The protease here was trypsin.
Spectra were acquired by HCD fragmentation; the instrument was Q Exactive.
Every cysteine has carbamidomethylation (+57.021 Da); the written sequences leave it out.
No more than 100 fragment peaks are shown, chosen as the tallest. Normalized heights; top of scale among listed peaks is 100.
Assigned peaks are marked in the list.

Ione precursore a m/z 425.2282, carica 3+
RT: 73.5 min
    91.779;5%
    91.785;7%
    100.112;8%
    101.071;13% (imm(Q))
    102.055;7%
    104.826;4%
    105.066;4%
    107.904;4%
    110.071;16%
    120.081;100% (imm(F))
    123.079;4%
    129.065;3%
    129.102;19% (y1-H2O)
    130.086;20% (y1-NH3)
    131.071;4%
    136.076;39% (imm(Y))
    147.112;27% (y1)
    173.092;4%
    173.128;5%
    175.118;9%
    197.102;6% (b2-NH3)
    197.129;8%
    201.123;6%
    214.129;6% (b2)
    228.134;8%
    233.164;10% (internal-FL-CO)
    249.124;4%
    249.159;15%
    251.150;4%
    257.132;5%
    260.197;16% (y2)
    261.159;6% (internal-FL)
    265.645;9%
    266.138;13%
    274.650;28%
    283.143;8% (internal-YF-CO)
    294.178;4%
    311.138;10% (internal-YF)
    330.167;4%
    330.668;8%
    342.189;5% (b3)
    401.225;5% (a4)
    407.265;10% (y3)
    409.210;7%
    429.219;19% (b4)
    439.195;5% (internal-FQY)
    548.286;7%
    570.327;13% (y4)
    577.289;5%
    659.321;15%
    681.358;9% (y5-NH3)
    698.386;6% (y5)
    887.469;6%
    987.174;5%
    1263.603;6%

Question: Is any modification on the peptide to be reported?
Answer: No, none to report.

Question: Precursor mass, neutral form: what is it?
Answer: 1272.663 Da, obtained as 3 × (m/z − 1.00728).

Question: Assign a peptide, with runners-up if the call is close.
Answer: GRQSFQYFLK
Est. probability: 99%
Competing matches: none close

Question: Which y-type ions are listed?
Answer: y1, y2, y3, y4 and y5.

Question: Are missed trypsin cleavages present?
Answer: 1, located after R2.

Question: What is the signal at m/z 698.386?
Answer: The peak at m/z 698.386 is the ion y5, which here means the last 5 residues (QYFLK), charge 1+.